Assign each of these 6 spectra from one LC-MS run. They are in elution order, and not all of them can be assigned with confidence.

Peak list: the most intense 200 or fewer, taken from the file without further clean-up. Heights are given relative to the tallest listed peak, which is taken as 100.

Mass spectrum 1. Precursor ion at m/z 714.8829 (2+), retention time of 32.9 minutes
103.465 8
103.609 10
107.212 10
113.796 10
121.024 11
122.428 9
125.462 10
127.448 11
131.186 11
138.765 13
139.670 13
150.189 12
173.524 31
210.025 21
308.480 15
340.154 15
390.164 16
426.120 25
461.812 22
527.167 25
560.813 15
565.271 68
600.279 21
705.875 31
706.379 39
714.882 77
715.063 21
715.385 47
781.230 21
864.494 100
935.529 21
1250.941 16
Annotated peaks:
864.49 → y8
935.53 → y9 +A
565.27 → b6
705.88 → parent-H2O²⁺
706.38 → parent-NH3²⁺
714.88 → parent²⁺
715.39 → parent²⁺+i
Best hit: EVGHAAPPSPPLTR
Certainty: possible

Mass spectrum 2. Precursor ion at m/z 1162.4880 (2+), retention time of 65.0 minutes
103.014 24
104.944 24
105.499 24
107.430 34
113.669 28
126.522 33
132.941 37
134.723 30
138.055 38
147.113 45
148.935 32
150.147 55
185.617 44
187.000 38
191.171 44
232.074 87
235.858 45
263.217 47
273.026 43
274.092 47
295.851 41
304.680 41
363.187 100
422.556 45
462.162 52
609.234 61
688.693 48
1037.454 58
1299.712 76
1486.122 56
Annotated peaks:
147.11 → y1 +K
363.19 → y3 +SE
1037.45 → y10
232.07 → b2 +AC[Carbamidomethyl]
462.16 → b4 +ET
609.23 → b5 +F
Best hit: AC[Carbamidomethyl]ETFQYGGC[Carbamidomethyl]LGNGNNFASEK
Certainty: probable
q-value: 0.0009 | From protein: Protein AMBP (AMBP, A0A5F5PEG5) | Protein's organism: Equus caballus | Order not shown by the fragments: A1-C2, E3-T4, Q6-L11, G12-A18, S19-E20

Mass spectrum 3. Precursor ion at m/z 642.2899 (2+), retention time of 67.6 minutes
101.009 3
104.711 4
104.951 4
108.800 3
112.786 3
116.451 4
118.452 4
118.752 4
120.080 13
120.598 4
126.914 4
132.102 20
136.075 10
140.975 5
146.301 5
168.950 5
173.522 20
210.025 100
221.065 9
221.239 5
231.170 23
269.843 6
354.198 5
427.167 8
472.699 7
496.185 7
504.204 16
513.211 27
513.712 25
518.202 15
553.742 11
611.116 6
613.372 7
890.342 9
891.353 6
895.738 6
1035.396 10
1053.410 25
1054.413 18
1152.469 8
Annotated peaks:
132.10 → y1 +L
231.17 → y2 +V
890.34 → b8
1053.41 → b9 +Y
1152.47 → b10 +V
1035.40 → b9-H2O
518.20 → b9-H2O²⁺
120.08 → immonium F
136.08 → immonium Y
891.35 → b8+i
1054.41 → b9+i
Best hit: ATFGC[Carbamidomethyl]HDTYVL
Certainty: possible

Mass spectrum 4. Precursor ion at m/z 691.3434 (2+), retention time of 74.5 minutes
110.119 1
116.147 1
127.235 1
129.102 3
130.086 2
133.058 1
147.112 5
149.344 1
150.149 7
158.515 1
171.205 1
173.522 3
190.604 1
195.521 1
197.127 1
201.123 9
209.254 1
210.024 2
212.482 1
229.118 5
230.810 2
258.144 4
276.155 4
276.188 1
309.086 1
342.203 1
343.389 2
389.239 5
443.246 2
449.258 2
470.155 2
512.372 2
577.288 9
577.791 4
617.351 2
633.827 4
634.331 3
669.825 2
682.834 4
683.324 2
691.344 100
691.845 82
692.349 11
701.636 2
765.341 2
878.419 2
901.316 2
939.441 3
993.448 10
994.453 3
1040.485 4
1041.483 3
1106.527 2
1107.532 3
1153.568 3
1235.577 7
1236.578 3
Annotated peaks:
147.11 → y1 +K
276.16 → y2 +E
389.24 → y3 +I
617.35 → y5 +ID
939.44 → y8 +AND[Cation:Na]
1040.49 → y9 +T
1153.57 → y10 +L
577.29 → y10²⁺
633.83 → y11²⁺ +I
229.12 → b2 +DI
342.20 → b3 +L
443.25 → b4 +T
765.34 → b7 +AND[Cation:Na]
878.42 → b8 +I
993.45 → b9 +D
1106.53 → b10 +I
1235.58 → b11 +E
129.10 → y1-H2O
130.09 → y1-NH3
258.14 → y2-H2O
201.12 → a2
682.83 → parent-NH3²⁺
691.34 → parent²⁺
577.79 → y10²⁺+i
634.33 → y11²⁺+i
691.85 → parent²⁺+i
692.35 → parent²⁺+2i
994.45 → b9+i
1041.48 → y9+i
1107.53 → b10+i
1236.58 → b11+i
Best hit: DILTANDIDIEK plus a sodium ion in place of a proton (+21.982 Da), site not determined
Certainty: probable
From protein: Apolipoprotein D (APOD, A0A9L0SZP4) | Protein's organism: Equus caballus

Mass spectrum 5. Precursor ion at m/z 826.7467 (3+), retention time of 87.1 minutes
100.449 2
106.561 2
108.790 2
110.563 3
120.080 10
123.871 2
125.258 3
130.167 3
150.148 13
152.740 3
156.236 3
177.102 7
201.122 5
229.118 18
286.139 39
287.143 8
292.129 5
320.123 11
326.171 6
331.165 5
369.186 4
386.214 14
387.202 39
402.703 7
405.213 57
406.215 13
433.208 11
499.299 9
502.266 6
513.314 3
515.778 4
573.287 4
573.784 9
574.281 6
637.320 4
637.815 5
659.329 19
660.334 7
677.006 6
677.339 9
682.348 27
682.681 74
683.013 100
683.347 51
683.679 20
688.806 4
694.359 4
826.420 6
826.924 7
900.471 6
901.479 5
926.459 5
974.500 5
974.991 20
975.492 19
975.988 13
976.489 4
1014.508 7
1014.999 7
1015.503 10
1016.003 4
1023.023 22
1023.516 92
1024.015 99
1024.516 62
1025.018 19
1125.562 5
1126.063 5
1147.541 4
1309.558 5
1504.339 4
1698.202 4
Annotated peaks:
386.21 → y3 +PNR
499.30 → y4 +L
659.33 → y5 +C[Carbamidomethyl]
900.47 → y7 +QI
1015.50 → y8 +D
926.46 → y16²⁺
974.99 → y17²⁺ +P
1023.52 → y18²⁺ +P
1125.56 → y20²⁺ +GF
229.12 → b2 +LD
286.14 → b3 +G
433.21 → b4 +F
369.19 → y3-NH3
1014.51 → y18-H2O²⁺
201.12 → a2
405.21 → a4
320.12 → int. DGF
120.08 → immonium F
287.14 → b3+i
406.22 → a4+i
660.33 → y5+i
901.48 → y7+i
975.49 → y17²⁺+i
975.99 → y17²⁺+2i
976.49 → y17²⁺+3i
1024.02 → y18²⁺+i
1024.52 → y18²⁺+2i
1025.02 → y18²⁺+3i
1126.06 → y20²⁺+i
Best hit: LDGFPPGRPSPN[Deamidated]NLDQIC[Carbamidomethyl]LPNR
Certainty: possible
Other contenders: LDGFPPGRPSPNN[Deamidated]LDQIC[Carbamidomethyl]LPNR (unlikely)
From protein: Extracellular matrix protein 1 (ECM1, F6QYS3) | Protein's organism: Equus caballus

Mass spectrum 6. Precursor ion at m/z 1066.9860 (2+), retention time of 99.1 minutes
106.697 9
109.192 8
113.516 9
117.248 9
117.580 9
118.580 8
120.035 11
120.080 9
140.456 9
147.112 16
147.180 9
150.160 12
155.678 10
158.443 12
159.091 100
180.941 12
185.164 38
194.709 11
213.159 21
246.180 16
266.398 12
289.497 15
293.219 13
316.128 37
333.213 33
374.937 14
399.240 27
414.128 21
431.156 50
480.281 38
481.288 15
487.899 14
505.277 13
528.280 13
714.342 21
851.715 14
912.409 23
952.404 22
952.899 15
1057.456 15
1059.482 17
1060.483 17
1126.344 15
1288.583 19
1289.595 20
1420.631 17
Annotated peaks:
147.11 → y1 +K
246.18 → y2 +V
333.21 → y3 +S
480.28 → y4 +F
912.41 → y8
1059.48 → y9 +F
1288.58 → y11 +TQ
213.16 → b2 +LV
399.24 → b3 +W
528.28 → b4 +E
714.34 → b6 +DA
1057.46 → b9-NH3
185.16 → a2
316.13 → int. WE
431.16 → int. WED
120.08 → immonium F
159.09 → immonium W
481.29 → y4+i
1060.48 → y9+i
1289.60 → y11+i
Best hit: LVWEDAMTQFCEAEFSVK
Certainty: confident
From protein: Extracellular matrix protein 1 (ECM1, F6QYS3) | Protein's organism: Equus caballus | Order not shown by the fragments: L1-V2, D5-A6, T8-Q9, C11-E14

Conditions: The sample material stems from Equus caballus. The study compares the protein composition and the site-specific N-glycosylation of four commercial pregnant mare serum gonadotropin (equine chorionic gonadotropin) products by proteomics. Each product is one run, analysed for protein identification and glycopeptides. Experimental condition: material: pregnant mare serum gonadotropin product; product: company C. Cleavage enzyme: trypsin. Instrument used: Q Exactive.